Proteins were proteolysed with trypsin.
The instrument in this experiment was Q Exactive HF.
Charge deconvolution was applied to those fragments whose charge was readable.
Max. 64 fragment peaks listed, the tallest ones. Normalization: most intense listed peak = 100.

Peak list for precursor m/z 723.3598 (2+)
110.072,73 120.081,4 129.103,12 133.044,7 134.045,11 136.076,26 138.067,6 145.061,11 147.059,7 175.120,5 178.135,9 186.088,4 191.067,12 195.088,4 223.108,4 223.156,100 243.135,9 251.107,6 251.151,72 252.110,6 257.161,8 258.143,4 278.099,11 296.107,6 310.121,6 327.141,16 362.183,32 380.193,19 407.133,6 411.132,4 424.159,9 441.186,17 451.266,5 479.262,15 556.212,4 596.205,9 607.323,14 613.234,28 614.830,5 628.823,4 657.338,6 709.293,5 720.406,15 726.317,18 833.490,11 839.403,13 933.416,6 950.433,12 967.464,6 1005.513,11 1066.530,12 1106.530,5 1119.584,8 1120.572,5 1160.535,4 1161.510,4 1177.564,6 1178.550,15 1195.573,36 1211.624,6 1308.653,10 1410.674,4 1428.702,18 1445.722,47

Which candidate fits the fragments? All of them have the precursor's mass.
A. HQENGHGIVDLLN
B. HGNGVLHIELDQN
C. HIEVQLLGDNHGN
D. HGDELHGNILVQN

Answer: C (HIEVQLLGDNHGN). The matched b and y ions number 2 for A, 3 for B, 19 for C and 3 for D.

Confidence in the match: high
Ions assigned: {"110.072": "Imm-H", "195.088": "int. HG", "223.156": "a2", "243.135": "int. IE", "251.151": "b2", "252.110": "int. NH", "327.141": "y3", "362.183": "b3-H2O", "380.193": "b3", "424.159": "y4-NH3", "441.186": "y4", "451.266": "a4", "479.262": "b4", "556.212": "y5", "596.205": "y6-NH3", "607.323": "b5", "613.234": "y6", "628.823": "b11^2+", "657.338": "b12^2+", "709.293": "y7-NH3", "720.406": "b6", "726.317": "y7", "833.490": "b7", "839.403": "y8", "950.433": "y9-NH3", "967.464": "y9", "1066.530": "y10", "1119.584": "b10", "1177.564": "y11-H2O", "1178.550": "y11-NH3", "1195.573": "y11", "1308.653": "y12", "1445.722": "prec"}